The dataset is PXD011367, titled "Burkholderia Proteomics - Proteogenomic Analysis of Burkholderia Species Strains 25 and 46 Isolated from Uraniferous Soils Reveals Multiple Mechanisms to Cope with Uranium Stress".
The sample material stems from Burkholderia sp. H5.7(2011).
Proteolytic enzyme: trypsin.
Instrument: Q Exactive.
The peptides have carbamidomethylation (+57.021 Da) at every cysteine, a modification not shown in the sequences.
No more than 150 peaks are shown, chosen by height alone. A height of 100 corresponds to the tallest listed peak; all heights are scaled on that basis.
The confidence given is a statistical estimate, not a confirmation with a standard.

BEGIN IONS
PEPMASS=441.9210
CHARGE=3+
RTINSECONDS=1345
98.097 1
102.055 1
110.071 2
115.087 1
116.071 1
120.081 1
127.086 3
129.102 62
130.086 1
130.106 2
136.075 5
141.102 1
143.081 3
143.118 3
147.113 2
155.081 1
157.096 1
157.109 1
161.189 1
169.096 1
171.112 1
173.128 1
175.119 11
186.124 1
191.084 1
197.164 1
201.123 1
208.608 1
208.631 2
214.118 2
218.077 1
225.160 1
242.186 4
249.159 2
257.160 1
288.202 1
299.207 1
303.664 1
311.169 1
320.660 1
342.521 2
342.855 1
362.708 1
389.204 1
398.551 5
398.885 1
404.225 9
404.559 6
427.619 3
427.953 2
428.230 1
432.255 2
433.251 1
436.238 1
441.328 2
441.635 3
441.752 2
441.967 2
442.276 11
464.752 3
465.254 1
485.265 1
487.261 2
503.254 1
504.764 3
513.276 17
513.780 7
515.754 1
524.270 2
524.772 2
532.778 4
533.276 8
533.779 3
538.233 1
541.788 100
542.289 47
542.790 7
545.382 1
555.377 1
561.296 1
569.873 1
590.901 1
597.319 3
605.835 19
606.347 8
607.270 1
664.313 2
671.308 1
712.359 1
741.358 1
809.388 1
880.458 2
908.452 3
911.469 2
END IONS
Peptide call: IKGPGPGRESAVR
Match confidence: very strong, 99%
Chemical formula: C56H98N20O17 | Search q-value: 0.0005 | Order taken from the database: P6-R8, S10-V12
Identified fragments: 175.119 is y1 | 432.255 is y4 | 561.296 is y5 | 436.238 is y8^2 | 464.752 is y9^2 | 513.276 is y10^2 | 342.521 is y10^3 | 541.788 is y11^2 | 605.835 is y12^2 | 404.225 is y12^3 | 242.186 is b2 | 299.207 is b3 | 157.109 is y1-H2O | 257.160 is y2-NH3 | 911.469 is y9-NH3 | 504.764 is y10-NH3^2 | 532.778 is y11-H2O^2 | 533.276 is y11-NH3^2 | 597.319 is y12-NH3^2 | 225.160 is b2-NH3 | 141.102 is b3-H2O^2 | 127.086 is GP-CO internal | 143.118 is AV-CO internal | 155.081 is GP internal | 171.112 is AV internal | 186.124 is KG internal | 465.254 is PGPGR internal | 102.055 is immonium E | 342.855 is y10^3+i | 404.559 is y12^3+i | 513.780 is y10^2+i | 533.779 is y11-NH3^2+i | 542.289 is y11^2+i | 542.790 is y11^2+2i